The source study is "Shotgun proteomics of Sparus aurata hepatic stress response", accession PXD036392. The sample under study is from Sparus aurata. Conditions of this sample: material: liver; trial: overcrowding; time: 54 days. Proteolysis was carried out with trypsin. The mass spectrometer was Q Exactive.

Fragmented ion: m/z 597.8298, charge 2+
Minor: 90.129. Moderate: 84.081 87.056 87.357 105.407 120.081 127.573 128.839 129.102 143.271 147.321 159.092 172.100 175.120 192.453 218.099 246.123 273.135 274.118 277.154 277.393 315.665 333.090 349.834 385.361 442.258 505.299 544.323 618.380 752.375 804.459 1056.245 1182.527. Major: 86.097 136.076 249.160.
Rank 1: YLNWIGVTTK, 0.90
Elemental formula: C57H87N13O15 | Mass error: +0.5 ppm | Bond coverage: 4 of 9 | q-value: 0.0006 | Precursor neutral mass: 1193.645 Da | Residues whose order the peaks leave open: Y1-L2, G6-K10
Annotated peaks:
84.081	K-NH3 immonium
86.097	L/I immonium
87.056	N immonium
129.102	y1-H2O
136.076	Y immonium
159.092	W immonium
249.160	a2
277.154	b2
505.299	y5
618.380	y6
804.459	y7